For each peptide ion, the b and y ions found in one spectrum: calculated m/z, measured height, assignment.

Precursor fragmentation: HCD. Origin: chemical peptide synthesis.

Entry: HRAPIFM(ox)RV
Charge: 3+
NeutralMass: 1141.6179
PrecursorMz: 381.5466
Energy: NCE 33
peakList:
  118.086: 9  # y1
  147.587: 53  # b2^2
  183.106: 87  # b3^2
  231.632: 99  # b4^2
  284.649: 2  # y4^2
  288.174: 41  # b5^2
  294.167: 45  # b2
  361.708: 7  # b6^2
  365.204: 100  # b3
  421.223: 19  # y3
  462.257: 13  # b4
  503.287: 3  # y8^2
  568.291: 55  # y4
  575.341: 51  # b5
  681.375: 6  # y5
  722.410: 6  # b6

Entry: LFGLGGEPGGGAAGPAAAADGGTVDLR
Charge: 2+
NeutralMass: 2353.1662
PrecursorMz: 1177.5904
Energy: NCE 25
peakList:
  175.119: 7  # y1
  261.160: 2  # b2
  288.203: 23  # y2
  318.181: 9  # b3
  403.230: 10  # y3
  431.265: 3  # b4
  488.287: 2  # b5
  502.298: 4  # y4
  545.308: 2  # b6
  603.346: 3  # y5
  660.367: 3  # y6
  671.341: 1  # y15^2
  674.351: 48  # b7
  717.389: 28  # y7
  771.404: 2  # b8
  792.392: 1  # y19^2
  828.425: 4  # b9
  832.416: 14  # y8
  840.919: 100  # y20^2
  885.446: 7  # b10
  903.453: 17  # y9
  905.440: 4  # y21^2
  933.951: 9  # y22^2
  942.468: 4  # b11
  962.461: 19  # y23^2
  974.490: 21  # y10
  1013.505: 13  # b12
  1019.003: 7  # y24^2
  1045.527: 13  # y11
  1047.514: 33  # y25^2
  1084.542: 20  # b13
  1116.564: 2  # y12
  1121.048: 5  # y26^2
  1141.564: 10  # b14
  1213.617: 20  # y13
  1270.639: 37  # y14
  1309.654: 4  # b16
  1341.676: 20  # y15
  1380.691: 7  # b17
  1412.713: 7  # y16
  1451.728: 7  # b18
  1469.734: 8  # y17
  1522.765: 4  # b19
  1526.756: 4  # y18
  1583.777: 4  # y19
  1637.792: 4  # b20
  1680.830: 71  # y20
  1809.873: 1  # y21
  1866.894: 2  # y22
  1923.916: 3  # y23

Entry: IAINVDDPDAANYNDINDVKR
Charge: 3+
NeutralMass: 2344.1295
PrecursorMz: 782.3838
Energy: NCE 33
peakList:
  175.119: 34  # y1
  185.128: 100  # b2
  298.213: 15  # b3
  303.214: 14  # y2
  316.180: 1  # y5^2
  372.722: 2  # y6^2
  402.282: 27  # y3
  412.255: 15  # b4
  430.235: 1  # y7^2
  487.257: 2  # y8^2
  511.324: 6  # b5
  517.309: 10  # y4
  568.788: 5  # y9^2
  625.810: 6  # y10^2
  631.352: 25  # y5
  661.328: 8  # y11^2
  696.847: 15  # y12^2
  741.378: 4  # b7
  744.436: 25  # y6
  754.360: 3  # y13^2
  802.887: 75  # y14^2
  859.463: 19  # y7
  860.400: 13  # y15^2
  917.914: 16  # y16^2
  953.457: 3  # b9
  967.448: 8  # y17^2
  973.506: 33  # y8
  1024.469: 10  # y18^2
  1024.495: 10  # b10
  1081.011: 2  # y19^2
  1095.532: 1  # b11
  1116.530: 1  # y20^2
  1136.569: 24  # y9
  1250.612: 30  # y10
  1321.650: 22  # y11
  1392.687: 11  # y12
  1507.714: 4  # y13
  1604.766: 11  # y14
  1719.793: 1  # y15
  1834.820: 3  # y16

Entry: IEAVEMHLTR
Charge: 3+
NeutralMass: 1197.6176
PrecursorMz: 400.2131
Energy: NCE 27
peakList:
  175.119: 20  # y1
  243.134: 11  # b2
  276.167: 3  # y2
  389.251: 2  # y3
  393.700: 5  # y6^2
  443.234: 6  # y7^2
  478.753: 6  # y8^2
  526.310: 4  # y4
  543.274: 100  # y9^2
  657.350: 6  # y5
  786.393: 8  # y6

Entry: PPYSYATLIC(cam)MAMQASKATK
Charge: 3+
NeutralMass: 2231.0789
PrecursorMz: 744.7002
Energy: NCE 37
peakList:
  147.113: 44  # y1
  248.160: 21  # y2
  319.198: 18  # y3
  358.176: 26  # b3
  445.208: 17  # b4
  447.293: 17  # y4
  468.253: 14  # y9^2
  534.325: 32  # y5
  605.362: 42  # y6
  608.271: 14  # b5
  670.330: 11  # y12^2
  679.309: 38  # b6
  733.420: 25  # y7
  780.356: 82  # b7
  864.461: 52  # y8
  893.440: 100  # b8
  894.446: 46  # y16^2
  935.498: 52  # y9
  1006.524: 62  # b9
  1066.538: 26  # y10
  1166.555: 19  # b10
  1226.569: 34  # y11
  1339.653: 10  # y12
  1627.732: 6  # b14

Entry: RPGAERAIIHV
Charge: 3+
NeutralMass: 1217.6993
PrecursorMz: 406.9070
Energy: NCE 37
peakList:
  118.086: 16  # y1
  254.161: 12  # b2
  255.145: 32  # y2
  311.183: 4  # b3
  334.185: 61  # b6^2
  369.704: 79  # b7^2
  382.220: 12  # b4
  426.246: 100  # b8^2
  482.788: 30  # b9^2
  483.280: 18  # y9^2
  511.262: 18  # b5
  551.317: 36  # b10^2
  851.485: 8  # b8
  964.569: 5  # b9

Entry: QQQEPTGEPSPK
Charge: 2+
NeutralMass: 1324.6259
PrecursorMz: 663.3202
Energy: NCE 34
peakList:
  147.113: 4  # y1
  244.166: 46  # y2
  257.124: 16  # b2
  331.198: 7  # y3
  358.185: 1  # y7^2
  406.711: 9  # y8^2
  428.250: 56  # y4
  514.226: 3  # b4
  557.293: 3  # y5
  614.314: 16  # y6
  715.362: 11  # y7
  769.348: 1  # b7
  812.415: 100  # y8
  941.457: 14  # y9
  1069.516: 13  # y10

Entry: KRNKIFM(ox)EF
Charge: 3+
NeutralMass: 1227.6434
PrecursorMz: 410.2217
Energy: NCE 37
peakList:
  143.105: 1  # b2^2
  166.086: 100  # y1
  264.174: 3  # b4^2
  285.203: 5  # b2
  320.716: 8  # b5^2
  394.250: 9  # b6^2
  399.246: 18  # b3
  467.768: 6  # b7^2
  527.341: 17  # b4
  532.289: 2  # b8^2
  640.425: 11  # b5
  787.494: 5  # b6